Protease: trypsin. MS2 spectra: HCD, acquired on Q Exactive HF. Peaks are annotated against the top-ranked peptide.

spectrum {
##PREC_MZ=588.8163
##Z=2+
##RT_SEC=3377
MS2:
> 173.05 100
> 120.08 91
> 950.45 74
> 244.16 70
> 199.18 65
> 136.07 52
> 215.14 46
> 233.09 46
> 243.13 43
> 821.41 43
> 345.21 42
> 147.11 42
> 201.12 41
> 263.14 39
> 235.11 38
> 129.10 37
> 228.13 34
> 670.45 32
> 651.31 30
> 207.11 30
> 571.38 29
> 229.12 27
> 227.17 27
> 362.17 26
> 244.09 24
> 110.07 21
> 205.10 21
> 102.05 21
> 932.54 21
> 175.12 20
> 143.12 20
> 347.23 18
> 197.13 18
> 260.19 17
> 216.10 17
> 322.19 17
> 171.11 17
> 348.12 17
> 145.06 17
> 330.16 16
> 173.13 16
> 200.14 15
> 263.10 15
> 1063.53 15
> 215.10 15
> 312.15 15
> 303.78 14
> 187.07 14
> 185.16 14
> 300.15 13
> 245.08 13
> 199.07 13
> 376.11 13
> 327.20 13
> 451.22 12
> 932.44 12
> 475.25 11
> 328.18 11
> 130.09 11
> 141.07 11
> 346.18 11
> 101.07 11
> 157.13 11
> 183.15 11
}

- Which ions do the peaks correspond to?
  m/z 175.12: y1 +R
m/z 322.19: y2 +F
m/z 451.22: y3 +E
m/z 651.31: y5 +AE
m/z 821.41: y7 +GL
m/z 950.45: y8 +E
m/z 1063.53: y9 +L
m/z 227.17: b2 +IL
m/z 932.44: y8-H2O
m/z 199.18: a2
m/z 300.15: int LEG
m/z 102.05: imm E
m/z 120.08: imm F

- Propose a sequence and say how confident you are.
  ILEGLAEEFR (very high, 99%)